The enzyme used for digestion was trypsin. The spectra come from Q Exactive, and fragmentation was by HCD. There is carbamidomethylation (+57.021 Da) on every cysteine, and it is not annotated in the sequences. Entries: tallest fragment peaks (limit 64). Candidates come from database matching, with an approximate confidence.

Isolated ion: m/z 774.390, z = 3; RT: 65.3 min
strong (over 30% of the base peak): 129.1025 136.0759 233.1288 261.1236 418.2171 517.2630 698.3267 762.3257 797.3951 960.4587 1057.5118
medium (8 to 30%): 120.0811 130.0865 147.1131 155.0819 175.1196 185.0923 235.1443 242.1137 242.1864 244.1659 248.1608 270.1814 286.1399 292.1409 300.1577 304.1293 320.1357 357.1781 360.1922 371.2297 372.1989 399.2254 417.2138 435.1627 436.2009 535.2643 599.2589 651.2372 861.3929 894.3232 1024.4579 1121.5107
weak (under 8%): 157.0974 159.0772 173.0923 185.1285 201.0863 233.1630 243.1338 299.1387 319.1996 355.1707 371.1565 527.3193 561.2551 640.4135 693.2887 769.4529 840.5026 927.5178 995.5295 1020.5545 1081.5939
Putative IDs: {"IKLEGVEASATTPYVYYNM[Oxidation]R": "99%"}
Modified residues: oxidation on M19; Formula: C104H161N25O33S; Monoisotopic mass: 2320.1409 Da; Share of listed intensity explained: 39%; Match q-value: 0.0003; Observed mass: 2320.148 Da; Order not fixed by the main ion series: I1-K2, L3-E7, A8-S9, A10-T12, N18-M19
Peak labels:
ion	m/z
imm. Y	136.0759
y1	175.1196
b2	242.1864
y3-CH4SO	372.1989
y3	436.2009
y4-CH4SO	535.2643
y8^2	561.2551
y4	599.2589
y5-CH4SO	698.3267
y5	762.3257
b7	769.4529
y6-CH4SO	797.3951
y6	861.3929
b9	927.5178
y7-CH4SO	960.4587
y7	1024.4579
y8-CH4SO	1057.5118
b11-H2O	1081.5939
y8	1121.5107